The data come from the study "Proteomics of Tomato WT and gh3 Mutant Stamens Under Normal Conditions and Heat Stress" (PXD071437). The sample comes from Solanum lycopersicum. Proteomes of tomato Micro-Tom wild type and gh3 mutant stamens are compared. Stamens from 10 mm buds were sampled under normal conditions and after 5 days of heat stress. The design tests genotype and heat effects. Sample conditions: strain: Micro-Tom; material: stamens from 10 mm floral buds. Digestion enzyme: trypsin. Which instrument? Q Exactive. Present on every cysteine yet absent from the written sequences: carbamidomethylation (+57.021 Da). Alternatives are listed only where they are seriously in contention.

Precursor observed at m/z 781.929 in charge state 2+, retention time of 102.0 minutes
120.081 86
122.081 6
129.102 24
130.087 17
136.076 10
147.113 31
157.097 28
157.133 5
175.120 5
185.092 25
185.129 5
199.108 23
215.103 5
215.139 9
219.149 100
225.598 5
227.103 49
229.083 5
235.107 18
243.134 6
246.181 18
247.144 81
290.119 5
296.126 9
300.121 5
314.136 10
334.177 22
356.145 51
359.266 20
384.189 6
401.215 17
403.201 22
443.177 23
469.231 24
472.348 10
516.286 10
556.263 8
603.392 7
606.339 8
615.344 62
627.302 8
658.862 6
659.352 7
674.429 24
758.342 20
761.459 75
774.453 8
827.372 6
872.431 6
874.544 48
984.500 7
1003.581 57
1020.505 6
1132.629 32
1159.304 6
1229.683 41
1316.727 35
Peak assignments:
y1: 147.11
y2: 246.18
y3: 359.27
y4: 472.35
y5: 603.39
y6: 674.43
y7: 761.46
y8: 874.54
y9: 1003.58
y10: 1132.63
y11: 1229.68
y11++: 615.34
y12++: 658.86
b2: 247.14
b3: 334.18
y1-H2O: 129.10
y1-NH3: 130.09
y11-H2O++: 606.34
a2: 219.15
internal SP-CO: 157.10
internal SP: 185.09
internal PE-CO: 199.11
internal EI-CO: 215.14
internal PE: 227.10
internal FS: 235.11
internal EI: 243.13
internal SAM: 290.12
internal SPE-H2O: 296.13
internal SPE: 314.14
internal PEE: 356.15
internal ISAM: 403.20
internal SPEE: 443.18
internal PEEI: 469.23
internal PEEIS: 556.26
internal PEEISA: 627.30
F immonium: 120.08
Proposed peptides:
- VFSPEEISAMILVK [0.99]
Elemental formula: C72H119N15O21S; Intensity explained: 86%; Bonds covered: 12 of 13; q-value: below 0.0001; Protein match: Uncharacterized protein (LOC101263797, A0A3Q7FKE1); Residues: 146-159; Organism: Solanum lycopersicum